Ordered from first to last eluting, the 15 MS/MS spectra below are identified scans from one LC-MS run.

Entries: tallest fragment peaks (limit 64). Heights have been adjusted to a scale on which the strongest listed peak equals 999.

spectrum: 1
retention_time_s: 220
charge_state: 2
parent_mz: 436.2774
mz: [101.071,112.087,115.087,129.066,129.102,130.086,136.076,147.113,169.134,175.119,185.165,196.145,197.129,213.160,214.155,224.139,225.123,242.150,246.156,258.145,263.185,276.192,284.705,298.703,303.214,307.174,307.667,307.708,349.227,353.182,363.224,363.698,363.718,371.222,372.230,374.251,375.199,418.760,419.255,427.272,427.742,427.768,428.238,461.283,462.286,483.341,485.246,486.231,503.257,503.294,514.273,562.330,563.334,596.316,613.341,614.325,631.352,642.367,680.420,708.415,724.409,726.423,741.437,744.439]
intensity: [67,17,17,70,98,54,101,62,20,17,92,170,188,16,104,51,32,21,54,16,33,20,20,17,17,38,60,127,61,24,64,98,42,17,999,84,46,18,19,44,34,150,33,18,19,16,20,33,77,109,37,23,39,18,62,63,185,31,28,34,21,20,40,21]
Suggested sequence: LVRRAEK
Reliability: fairly high, 90%
Ions assigned: 427.768 is precursor-NH3 2+ | 503.294 is y4 | 129.102 is y1-H2O | 185.165 is a2 | 363.224 is b6 2+ | 147.113 is y1 | 130.086 is y1-NH3 | 427.272 is precursor-H2O 2+ | 741.437 is y6-NH3 | 708.415 is b6-NH3 | 263.185 is b4 2+ | 642.367 is y5-NH3 | 112.087 is imm(R-NH3) | 298.703 is b5 2+ | 371.222 is y6-NH3 2+ | 213.160 is b2 | 258.145 is y2-H2O

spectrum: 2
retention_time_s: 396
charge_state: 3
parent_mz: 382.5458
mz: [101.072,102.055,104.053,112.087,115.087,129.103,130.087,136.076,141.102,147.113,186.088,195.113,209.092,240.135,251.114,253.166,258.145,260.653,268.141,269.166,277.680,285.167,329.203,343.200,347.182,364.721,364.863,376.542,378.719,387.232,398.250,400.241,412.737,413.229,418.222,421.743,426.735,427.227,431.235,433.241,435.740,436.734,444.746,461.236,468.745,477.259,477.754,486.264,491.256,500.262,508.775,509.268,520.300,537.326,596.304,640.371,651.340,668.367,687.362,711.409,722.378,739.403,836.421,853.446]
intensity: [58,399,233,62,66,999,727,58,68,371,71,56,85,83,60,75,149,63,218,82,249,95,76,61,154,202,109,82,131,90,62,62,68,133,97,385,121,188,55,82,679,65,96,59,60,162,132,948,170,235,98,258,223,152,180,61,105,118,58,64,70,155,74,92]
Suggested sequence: QRIRMANEK
Reliability: high, 99%
Ions assigned: 129.103 is y1-H2O | 130.087 is y1-NH3 | 435.740 is b7 2+ | 102.055 is imm(E) | 147.113 is y1 | 277.680 is b4 2+ | 500.262 is b8 2+ | 104.053 is imm(M) | 268.141 is b2-NH3 | 427.227 is b7-NH3 2+ | 491.256 is b8-H2O 2+ | 739.403 is b6-NH3 | 537.326 is b4-NH3 | 258.145 is y2-H2O | 378.719 is b6 2+ | 426.735 is b7-H2O 2+ | 668.367 is b5-NH3 | 285.167 is b2 | 853.446 is b7-NH3 | 376.542 is precursor-H2O 3+ | 269.166 is b4-NH3 2+ | 186.088 is int AN | 398.250 is b3 | 112.087 is imm(R-NH3) | 343.200 is b5 2+ | 461.236 is y4 | 101.072 is a1 | 431.235 is y7 2+

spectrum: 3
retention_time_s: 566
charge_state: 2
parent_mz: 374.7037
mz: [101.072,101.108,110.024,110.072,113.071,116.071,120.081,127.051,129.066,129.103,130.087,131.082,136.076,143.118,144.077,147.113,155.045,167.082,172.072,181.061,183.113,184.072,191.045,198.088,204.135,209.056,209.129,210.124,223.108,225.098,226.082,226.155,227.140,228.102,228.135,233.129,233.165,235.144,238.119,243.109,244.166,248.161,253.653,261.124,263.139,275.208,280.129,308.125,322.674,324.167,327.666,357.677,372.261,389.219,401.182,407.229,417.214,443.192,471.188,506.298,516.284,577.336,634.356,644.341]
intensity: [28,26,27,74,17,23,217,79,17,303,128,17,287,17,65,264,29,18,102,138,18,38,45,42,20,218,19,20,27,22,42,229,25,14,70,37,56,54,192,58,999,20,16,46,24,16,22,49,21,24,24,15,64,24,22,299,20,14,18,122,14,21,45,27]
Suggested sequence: NGAVYPK
Reliability: high, 99%
Ions assigned: 244.166 is y2 | 129.103 is y1-H2O | 407.229 is y3 | 136.076 is imm(Y) | 147.113 is y1 | 226.155 is y2-H2O | 130.087 is y1-NH3 | 506.298 is y4 | 172.072 is b2 | 228.135 is int GAV | 144.077 is a2 | 243.109 is b3 | 235.144 is int VY-CO | 261.124 is int YP | 634.356 is y6 | 226.082 is b3-NH3 | 233.129 is int YP-CO | 155.045 is b2-NH3 | 101.072 is int GA-CO | 101.108 is imm(K) | 227.140 is y2-NH3 | 389.219 is y3-H2O | 324.167 is b4-H2O | 263.139 is int VY | 225.098 is b3-H2O | 577.336 is y5 | 129.066 is int GA | 253.653 is y4 2+

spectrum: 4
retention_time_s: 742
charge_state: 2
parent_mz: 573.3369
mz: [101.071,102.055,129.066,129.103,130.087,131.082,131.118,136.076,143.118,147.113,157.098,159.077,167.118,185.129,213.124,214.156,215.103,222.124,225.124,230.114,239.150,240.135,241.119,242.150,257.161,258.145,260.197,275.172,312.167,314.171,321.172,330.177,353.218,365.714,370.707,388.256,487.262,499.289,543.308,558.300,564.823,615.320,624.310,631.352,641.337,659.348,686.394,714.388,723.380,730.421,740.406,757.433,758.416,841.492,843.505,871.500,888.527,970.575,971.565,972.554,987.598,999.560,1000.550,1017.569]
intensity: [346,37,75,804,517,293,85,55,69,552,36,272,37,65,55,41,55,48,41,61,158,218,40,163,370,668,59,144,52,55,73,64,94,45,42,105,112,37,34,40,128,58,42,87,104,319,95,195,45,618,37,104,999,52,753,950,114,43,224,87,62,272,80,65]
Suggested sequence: SAATRATVLQK
Reliability: high, 99%
Ions assigned: 758.416 is b8 | 871.500 is b9 | 129.103 is y1-H2O | 843.505 is a9 | 258.145 is y2-NH3 | 730.421 is a8 | 147.113 is y1 | 130.087 is y1-NH3 | 257.161 is y2-H2O | 101.071 is imm(Q) | 659.348 is b7 | 131.082 is a2 | 999.560 is b10 | 159.077 is b2 | 971.565 is a10 | 242.150 is int LQ | 275.172 is y2 | 564.823 is precursor-NH3 2+ | 487.262 is b5 | 388.256 is y3 | 641.337 is b7-H2O | 631.352 is a7 | 321.172 is b7-H2O 2+ | 330.177 is b7 2+ | 987.598 is y9 | 230.114 is b3 | 970.575 is y9-NH3 | 370.707 is b8-H2O 2+ | 214.156 is int LQ-CO | 558.300 is b6 | 740.406 is b8-H2O

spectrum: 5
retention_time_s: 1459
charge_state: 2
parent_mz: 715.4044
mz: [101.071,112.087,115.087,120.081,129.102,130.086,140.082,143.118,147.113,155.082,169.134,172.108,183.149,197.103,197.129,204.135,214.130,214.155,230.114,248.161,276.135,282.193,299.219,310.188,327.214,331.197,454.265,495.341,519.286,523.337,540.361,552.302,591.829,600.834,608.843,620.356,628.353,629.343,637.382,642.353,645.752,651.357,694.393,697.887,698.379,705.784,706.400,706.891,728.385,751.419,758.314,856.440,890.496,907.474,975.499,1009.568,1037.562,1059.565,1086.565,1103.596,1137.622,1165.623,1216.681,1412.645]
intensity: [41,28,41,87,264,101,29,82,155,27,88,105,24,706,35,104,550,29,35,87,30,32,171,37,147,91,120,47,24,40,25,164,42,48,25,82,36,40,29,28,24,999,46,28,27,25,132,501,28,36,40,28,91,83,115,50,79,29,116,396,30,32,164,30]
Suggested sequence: GRIPVNNRFQTK
Reliability: high, 99%
Ions assigned: 197.103 is b2-NH3 | 214.130 is b2 | 706.891 is precursor-NH3 2+ | 1103.596 is y9 | 129.102 is y1-H2O | 299.219 is a3 | 552.302 is y9 2+ | 1216.681 is y10 | 147.113 is y1 | 327.214 is b3 | 706.400 is precursor-H2O 2+ | 454.265 is b8 2+ | 1086.565 is y9-NH3 | 130.086 is y1-NH3 | 890.496 is b8-NH3 | 169.134 is int PV-CO | 120.081 is imm(F) | 248.161 is y2 | 907.474 is y7 | 620.356 is b6-NH3 | 1037.562 is b9-NH3 | 495.341 is a5 | 591.829 is b10 2+ | 101.071 is imm(Q) | 523.337 is b5 | 310.188 is b3-NH3 | 751.419 is b7 | 230.114 is int QT | 197.129 is int PV | 1165.623 is b10-NH3 | 276.135 is int FQ | 637.382 is b6 | 642.353 is b11 2+ | 112.087 is imm(R-NH3) | 728.385 is int PVNNRF | 608.843 is y10 2+ | 519.286 is b9-NH3 2+

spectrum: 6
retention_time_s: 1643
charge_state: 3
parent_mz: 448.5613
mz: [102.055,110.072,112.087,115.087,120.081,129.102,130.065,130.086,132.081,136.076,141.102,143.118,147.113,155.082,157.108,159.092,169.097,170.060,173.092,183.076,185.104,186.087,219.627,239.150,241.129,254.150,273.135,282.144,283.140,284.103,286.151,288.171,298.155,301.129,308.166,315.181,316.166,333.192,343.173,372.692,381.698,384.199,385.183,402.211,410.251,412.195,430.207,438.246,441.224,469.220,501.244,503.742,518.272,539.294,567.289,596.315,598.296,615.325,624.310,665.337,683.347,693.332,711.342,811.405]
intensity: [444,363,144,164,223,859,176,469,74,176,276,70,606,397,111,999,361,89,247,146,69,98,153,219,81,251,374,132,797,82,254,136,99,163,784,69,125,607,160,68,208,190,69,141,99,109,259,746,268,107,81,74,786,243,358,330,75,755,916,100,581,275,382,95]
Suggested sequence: EAVREGSPANWK
Reliability: fairly high, 90%
Ions assigned: 159.092 is imm(W) | 624.310 is b6-H2O | 129.102 is y1-H2O | 283.140 is int PAN | 518.272 is y4 | 308.166 is y5 2+ | 615.325 is y5 | 438.246 is b4-H2O | 333.192 is y2 | 147.113 is y1 | 130.086 is y1-NH3 | 102.055 is a1 | 711.342 is b7-H2O | 273.135 is int NW-CO | 169.097 is int PA | 567.289 is b5-H2O | 141.102 is int PA-CO | 430.207 is y3-NH3 | 286.151 is int RE | 173.092 is a2 | 301.129 is int NW | 343.173 is int REG | 219.627 is b4-H2O 2+ | 183.076 is b2-H2O | 112.087 is imm(R-NH3) | 282.144 is b3-H2O | 316.166 is y2-NH3 | 469.220 is int PANW | 186.087 is int AN | 501.244 is y4-NH3 | 598.296 is y5-NH3 | 315.181 is y2-H2O

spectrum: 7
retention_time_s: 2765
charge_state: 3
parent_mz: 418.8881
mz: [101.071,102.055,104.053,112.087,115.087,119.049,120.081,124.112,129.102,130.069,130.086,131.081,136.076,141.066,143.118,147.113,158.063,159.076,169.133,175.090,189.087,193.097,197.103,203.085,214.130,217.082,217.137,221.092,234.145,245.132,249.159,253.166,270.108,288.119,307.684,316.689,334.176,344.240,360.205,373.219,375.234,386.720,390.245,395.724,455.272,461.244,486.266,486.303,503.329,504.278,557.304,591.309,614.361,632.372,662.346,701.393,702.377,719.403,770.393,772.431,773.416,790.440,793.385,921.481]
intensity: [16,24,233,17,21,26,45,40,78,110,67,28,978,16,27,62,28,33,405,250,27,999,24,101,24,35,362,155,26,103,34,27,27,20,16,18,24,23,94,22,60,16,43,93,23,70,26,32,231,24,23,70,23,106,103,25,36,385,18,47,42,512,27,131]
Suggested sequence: GYIMASELRSK
Reliability: high, 99%
Ions assigned: 193.097 is a2 | 136.076 is imm(Y) | 790.440 is y7 | 719.403 is y6 | 217.137 is int IM-CO | 175.090 is int MA-CO | 104.053 is imm(M) | 503.329 is y4 | 221.092 is b2 | 921.481 is y8 | 632.372 is y5 | 245.132 is int IM | 203.085 is int MA | 360.205 is y6 2+ | 395.724 is y7 2+ | 129.102 is y1-H2O | 461.244 is y8 2+ | 130.086 is y1-NH3 | 147.113 is y1 | 772.431 is y7-H2O | 390.245 is y3 | 773.416 is y7-NH3 | 702.377 is y6-NH3 | 217.082 is int SE | 159.076 is int AS | 486.303 is y4-NH3 | 131.081 is int AS-CO | 189.087 is int SE-CO | 270.108 is int ASE-H2O | 234.145 is y2 | 486.266 is int SELR | 701.393 is y6-H2O | 334.176 is b3 | 102.055 is imm(E) | 614.361 is y5-H2O | 373.219 is y3-NH3 | 288.119 is int ASE | 316.689 is y5 2+ | 112.087 is imm(R-NH3) | 141.066 is int AS-H2O | 307.684 is y5-H2O 2+ | 386.720 is y7-H2O 2+

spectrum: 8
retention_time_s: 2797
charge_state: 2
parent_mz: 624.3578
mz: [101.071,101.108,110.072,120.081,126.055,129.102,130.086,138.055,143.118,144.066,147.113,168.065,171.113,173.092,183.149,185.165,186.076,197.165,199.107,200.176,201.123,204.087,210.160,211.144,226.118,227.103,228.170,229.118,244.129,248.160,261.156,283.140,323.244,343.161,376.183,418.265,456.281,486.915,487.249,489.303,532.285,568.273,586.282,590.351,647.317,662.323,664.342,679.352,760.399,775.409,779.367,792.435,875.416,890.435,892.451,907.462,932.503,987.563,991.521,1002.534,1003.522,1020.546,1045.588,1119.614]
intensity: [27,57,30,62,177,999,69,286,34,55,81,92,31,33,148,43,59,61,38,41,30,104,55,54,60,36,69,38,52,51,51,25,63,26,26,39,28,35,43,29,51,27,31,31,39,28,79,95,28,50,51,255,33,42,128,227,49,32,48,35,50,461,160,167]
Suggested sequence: KVLDIFRDNK
Reliability: high, 99%
Ions assigned: 129.102 is y1-H2O | 1020.546 is y8 | 792.435 is y6 | 907.462 is y7 | 1119.614 is y9 | 679.352 is y5 | 147.113 is y1 | 228.170 is b2 | 130.086 is y1-NH3 | 323.244 is b3-H2O | 120.081 is imm(F) | 101.108 is a1 | 210.160 is b2-H2O | 211.144 is b2-NH3 | 244.129 is y2-NH3 | 532.285 is y4 | 261.156 is y2 | 1003.522 is y8-NH3 | 775.409 is y6-NH3 | 890.435 is y7-NH3 | 200.176 is a2 | 1002.534 is y8-H2O | 987.563 is b8 | 456.281 is b4 | 662.323 is y5-NH3 | 376.183 is y3

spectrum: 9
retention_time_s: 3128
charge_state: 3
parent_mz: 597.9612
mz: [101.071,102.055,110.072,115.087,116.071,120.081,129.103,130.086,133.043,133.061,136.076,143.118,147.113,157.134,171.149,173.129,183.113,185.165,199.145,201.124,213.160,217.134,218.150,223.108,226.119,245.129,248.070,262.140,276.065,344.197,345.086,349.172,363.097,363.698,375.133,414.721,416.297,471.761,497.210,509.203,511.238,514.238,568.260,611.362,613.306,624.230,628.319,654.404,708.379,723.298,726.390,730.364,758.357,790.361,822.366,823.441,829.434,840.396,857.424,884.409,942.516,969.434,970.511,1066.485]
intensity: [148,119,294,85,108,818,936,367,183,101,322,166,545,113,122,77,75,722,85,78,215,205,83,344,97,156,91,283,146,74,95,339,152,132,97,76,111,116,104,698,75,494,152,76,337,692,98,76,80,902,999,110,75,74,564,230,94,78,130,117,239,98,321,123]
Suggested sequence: IVQRNDPFVVDC[Carbamidomethyl]SDK
Reliability: high, 99%
Ions assigned: 726.390 is b6 | 129.103 is y1-H2O | 723.298 is y6 | 120.081 is imm(F) | 185.165 is a2 | 509.203 is y4 | 624.230 is y5 | 822.366 is y7 | 147.113 is y1 | 514.238 is int QRND | 130.086 is y1-NH3 | 349.172 is y3 | 970.511 is b8 | 262.140 is y2 | 942.516 is a8 | 823.441 is b7 | 213.160 is b2 | 217.134 is int PF-CO | 133.043 is imm(C(cam)) | 245.129 is int PF | 363.097 is int DC[Carbamidomethyl]S | 101.071 is imm(Q) | 276.065 is int DC[Carbamidomethyl] | 363.698 is b6 2+ | 1066.485 is y9 | 171.149 is int VV-CO | 969.434 is y8 | 375.133 is int VDC[Carbamidomethyl] | 345.086 is int DC[Carbamidomethyl]S-H2O | 248.070 is int C[Carbamidomethyl]S | 199.145 is int VV | 708.379 is b6-H2O | 611.362 is b5 | 790.361 is y13 2+ | 344.197 is int PFV

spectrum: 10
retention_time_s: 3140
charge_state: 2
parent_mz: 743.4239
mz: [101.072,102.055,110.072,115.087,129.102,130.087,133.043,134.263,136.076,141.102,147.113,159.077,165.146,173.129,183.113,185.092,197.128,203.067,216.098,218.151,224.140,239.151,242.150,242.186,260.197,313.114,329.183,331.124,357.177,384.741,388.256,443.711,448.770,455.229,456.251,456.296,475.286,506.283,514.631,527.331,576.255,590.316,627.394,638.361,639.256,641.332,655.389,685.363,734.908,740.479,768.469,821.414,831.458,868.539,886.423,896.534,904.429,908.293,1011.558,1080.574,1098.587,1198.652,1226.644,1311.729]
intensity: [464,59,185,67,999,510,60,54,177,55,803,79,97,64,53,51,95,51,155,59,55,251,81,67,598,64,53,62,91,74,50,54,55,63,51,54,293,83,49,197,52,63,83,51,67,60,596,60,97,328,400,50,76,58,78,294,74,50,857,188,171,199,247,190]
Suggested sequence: VRSLAQLQDSQLK
Reliability: high, 99%
Ions assigned: 129.102 is y1-H2O | 1011.558 is b9 | 147.113 is y1 | 260.197 is y2 | 655.389 is b6 | 130.087 is y1-NH3 | 101.072 is imm(Q) | 768.469 is b7 | 740.479 is a7 | 896.534 is b8 | 475.286 is y4 | 239.151 is b2-NH3 | 1226.644 is b11 | 1198.652 is a11 | 527.331 is b5 | 1080.574 is b10-H2O | 1098.587 is b10 | 216.098 is int SQ | 734.908 is precursor-NH3 2+ | 357.177 is int LQD | 627.394 is a6 | 506.283 is b9 2+ | 242.150 is int QL | 831.458 is y7 | 384.741 is b7 2+ | 242.186 is y2-H2O | 313.114 is int QDS-H2O | 590.316 is y5 | 331.124 is int QDS | 868.539 is a8 | 448.770 is b8 2+ | 456.296 is b4 | 329.183 is int SQL | 638.361 is b6-NH3 | 203.067 is int DS | 388.256 is y3

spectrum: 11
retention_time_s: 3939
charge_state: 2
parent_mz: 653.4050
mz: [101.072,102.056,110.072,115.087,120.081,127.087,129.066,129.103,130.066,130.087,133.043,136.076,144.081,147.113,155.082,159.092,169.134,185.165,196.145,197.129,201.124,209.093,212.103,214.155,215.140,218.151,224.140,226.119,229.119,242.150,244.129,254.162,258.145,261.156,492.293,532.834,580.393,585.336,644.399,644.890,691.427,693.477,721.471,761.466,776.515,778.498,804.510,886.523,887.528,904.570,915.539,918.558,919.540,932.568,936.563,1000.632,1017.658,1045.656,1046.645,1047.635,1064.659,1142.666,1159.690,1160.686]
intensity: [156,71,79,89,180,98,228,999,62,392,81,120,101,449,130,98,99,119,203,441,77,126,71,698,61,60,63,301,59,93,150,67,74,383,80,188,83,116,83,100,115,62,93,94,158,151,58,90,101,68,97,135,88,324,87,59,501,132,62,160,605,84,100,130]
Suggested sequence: QIPRILGPGLNK
Reliability: high, 99%
Ions assigned: 129.103 is y1-H2O | 214.155 is a2 | 1064.659 is y10 | 1017.658 is a10 | 147.113 is y1 | 130.087 is y1-NH3 | 261.156 is y2 | 932.568 is b9 | 532.834 is y10 2+ | 1047.635 is y10-NH3 | 101.072 is a1 | 778.498 is b7 | 244.129 is y2-NH3 | 1045.656 is b10 | 155.082 is int GP | 1160.686 is b11 iso1 | 585.336 is y6 | 644.890 is precursor-NH3 2+ | 1159.690 is b11 | 127.087 is int GP-CO | 915.539 is b9-NH3 | 761.466 is b7-NH3 | 242.150 is b2 | 721.471 is b6 | 1142.666 is b11-NH3 | 644.399 is precursor-H2O 2+ | 212.103 is int GPG | 904.570 is a9 | 254.162 is int PR | 224.140 is b2-H2O | 693.477 is a6

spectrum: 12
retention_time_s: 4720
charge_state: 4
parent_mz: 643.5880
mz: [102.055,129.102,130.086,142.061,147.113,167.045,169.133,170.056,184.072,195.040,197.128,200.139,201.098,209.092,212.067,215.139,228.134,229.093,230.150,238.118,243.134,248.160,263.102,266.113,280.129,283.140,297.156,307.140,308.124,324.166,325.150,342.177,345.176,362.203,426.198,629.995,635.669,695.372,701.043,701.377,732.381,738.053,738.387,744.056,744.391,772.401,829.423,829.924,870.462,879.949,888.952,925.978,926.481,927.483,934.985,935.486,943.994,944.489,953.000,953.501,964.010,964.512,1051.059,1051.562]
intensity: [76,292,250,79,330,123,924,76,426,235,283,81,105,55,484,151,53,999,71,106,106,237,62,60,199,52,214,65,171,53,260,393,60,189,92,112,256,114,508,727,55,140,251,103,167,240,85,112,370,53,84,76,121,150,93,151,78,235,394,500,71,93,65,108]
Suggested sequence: NNLEPVPSTRLFQVRGTNADNTK
Reliability: fairly high, 90%
Ions assigned: 229.093 is b2 | 701.377 is y19 3+ iso1 | 701.043 is y19 3+ | 953.501 is y17 2+ iso1 | 212.067 is b2-NH3 | 953.000 is y17 2+ | 342.177 is b3 | 147.113 is y1 | 129.102 is y1-H2O | 325.150 is b3-NH3 | 635.669 is y17 3+ | 130.086 is y1-NH3 | 248.160 is y2 | 944.489 is y17-NH3 2+ | 362.203 is y3 | 744.391 is y20 3+ iso1 | 1051.562 is y19 2+ iso1 | 201.098 is a2 | 744.056 is y20 3+ | 943.994 is y17-H2O 2+ | 102.055 is imm(E) | 230.150 is y2-H2O | 1051.059 is y19 2+ | 345.176 is y3-NH3 | 732.381 is y13 2+ | 324.166 is b3-H2O

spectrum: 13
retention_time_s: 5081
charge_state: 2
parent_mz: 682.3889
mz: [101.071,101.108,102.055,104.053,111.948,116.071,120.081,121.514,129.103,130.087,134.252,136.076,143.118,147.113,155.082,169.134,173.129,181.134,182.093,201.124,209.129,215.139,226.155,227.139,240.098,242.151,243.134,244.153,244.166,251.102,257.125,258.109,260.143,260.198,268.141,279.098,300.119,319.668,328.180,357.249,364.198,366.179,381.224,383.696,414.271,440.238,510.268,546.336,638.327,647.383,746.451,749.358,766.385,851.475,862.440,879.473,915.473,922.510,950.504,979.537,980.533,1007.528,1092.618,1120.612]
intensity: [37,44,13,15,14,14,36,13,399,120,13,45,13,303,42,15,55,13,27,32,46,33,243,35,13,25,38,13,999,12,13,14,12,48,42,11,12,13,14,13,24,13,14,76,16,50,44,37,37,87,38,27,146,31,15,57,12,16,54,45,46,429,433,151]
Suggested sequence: [Gln->pyro-Glu]-QRLEQQLAGIPK
Reliability: high, 99%
Ions assigned: 244.166 is y2 | 1092.618 is a10 | 1007.528 is b9 | 129.103 is y1-H2O | 147.113 is y1 | 226.155 is y2-H2O | 1120.612 is b10 | 766.385 is b6 | 130.087 is y1-NH3 | 383.696 is b6 2+ | 879.473 is b7 | 950.504 is b8 | 440.238 is b7 2+ | 980.533 is a9 iso1 | 979.537 is a9 | 510.268 is b4 | 101.108 is imm(K) | 268.141 is b2 | 243.134 is int LE | 101.071 is imm(Q) | 638.327 is b5 | 227.139 is y2-NH3 | 215.139 is int LE-CO | 851.475 is a7 | 749.358 is b6-NH3 | 242.151 is int QL | 364.198 is b3-NH3 | 922.510 is a8 | 414.271 is y4 | 862.440 is b7-NH3 | 258.109 is int EQ | 381.224 is b3 | 257.125 is int QQ | 357.249 is y3 | 240.098 is int EQ-H2O | 102.055 is imm(E)

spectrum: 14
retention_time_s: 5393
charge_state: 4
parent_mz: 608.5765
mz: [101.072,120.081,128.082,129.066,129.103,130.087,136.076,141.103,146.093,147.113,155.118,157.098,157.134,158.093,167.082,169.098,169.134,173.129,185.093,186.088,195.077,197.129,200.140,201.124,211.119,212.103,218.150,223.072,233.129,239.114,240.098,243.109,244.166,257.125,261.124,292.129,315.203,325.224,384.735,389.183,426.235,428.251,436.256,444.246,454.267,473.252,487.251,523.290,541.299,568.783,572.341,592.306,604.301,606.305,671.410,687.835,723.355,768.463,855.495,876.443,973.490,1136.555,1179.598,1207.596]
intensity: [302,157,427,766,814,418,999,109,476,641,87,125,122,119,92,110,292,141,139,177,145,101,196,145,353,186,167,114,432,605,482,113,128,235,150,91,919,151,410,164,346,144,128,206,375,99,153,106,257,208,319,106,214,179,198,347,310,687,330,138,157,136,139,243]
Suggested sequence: QQPYQMRPSLYALSPVKEPAK
Reliability: fairly high, 90%
Ions assigned: 136.076 is imm(Y) | 315.203 is y3 | 129.103 is y1-H2O | 768.463 is y7 | 147.113 is y1 | 239.114 is b2-H2O | 240.098 is b2-NH3 | 233.129 is int PY-CO | 130.087 is y1-NH3 | 384.735 is y7 2+ | 454.267 is int PVKE | 687.835 is b11-H2O 2+ | 426.235 is y4-H2O | 855.495 is y8 | 572.341 is y5 | 723.355 is b12-H2O 2+ | 101.072 is a1 | 169.134 is int PV-CO | 257.125 is b2 | 444.246 is y4 | 671.410 is y6 | 200.140 is y2-H2O | 606.305 is b10-H2O 2+ | 218.150 is y2 | 389.183 is int QPY | 325.224 is int PVK | 261.124 is int PY | 201.124 is y2-NH3 | 428.251 is y8 2+ | 185.093 is int PS | 157.098 is int PS-CO | 169.098 is int PA | 141.103 is int PA-CO | 197.129 is int PV | 167.082 is int PS-H2O | 292.129 is int YQ

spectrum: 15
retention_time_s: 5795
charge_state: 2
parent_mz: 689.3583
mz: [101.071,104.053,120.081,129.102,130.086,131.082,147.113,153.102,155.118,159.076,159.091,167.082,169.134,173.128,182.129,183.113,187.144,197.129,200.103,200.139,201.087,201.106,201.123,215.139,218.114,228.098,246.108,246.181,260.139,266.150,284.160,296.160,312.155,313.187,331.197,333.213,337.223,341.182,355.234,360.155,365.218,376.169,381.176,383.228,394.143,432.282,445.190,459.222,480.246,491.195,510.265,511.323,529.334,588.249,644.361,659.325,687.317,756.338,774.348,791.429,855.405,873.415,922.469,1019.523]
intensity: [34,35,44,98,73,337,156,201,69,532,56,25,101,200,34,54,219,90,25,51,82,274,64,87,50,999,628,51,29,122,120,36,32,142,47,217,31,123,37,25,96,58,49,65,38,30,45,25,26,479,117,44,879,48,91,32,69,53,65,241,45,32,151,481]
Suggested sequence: SASLPMFDPVSVK
Reliability: high, 99%
Ions assigned: 228.098 is b3-H2O | 529.334 is y5 | 246.108 is b3 | 159.076 is b2 | 1019.523 is y9 | 491.195 is int PMFD | 131.082 is a2 | 791.429 is y7 | 333.213 is y3 | 173.128 is int SL-CO | 147.113 is y1 | 922.469 is y8 | 341.182 is b4-H2O | 266.150 is int PVS-H2O | 284.160 is int PVS | 510.265 is y9 2+ | 169.134 is int PV-CO | 129.102 is y1-H2O | 644.361 is y6 | 197.129 is int PV | 130.086 is y1-NH3 | 687.317 is int PMFDPV | 383.228 is int PVSV | 201.123 is int SL | 376.169 is int PMF | 183.113 is int SL-H2O | 246.181 is y2 | 218.114 is a3 | 588.249 is int PMFDP | 511.323 is y5-H2O | 120.081 is imm(F) | 394.143 is int MFD | 104.053 is imm(M) | 312.155 is int DPV | 432.282 is y4 | 360.155 is int FDP | 459.222 is int FDPV

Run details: The specimen is from Mus musculus. Digested with trypsin. Spectra were acquired by HCD fragmentation.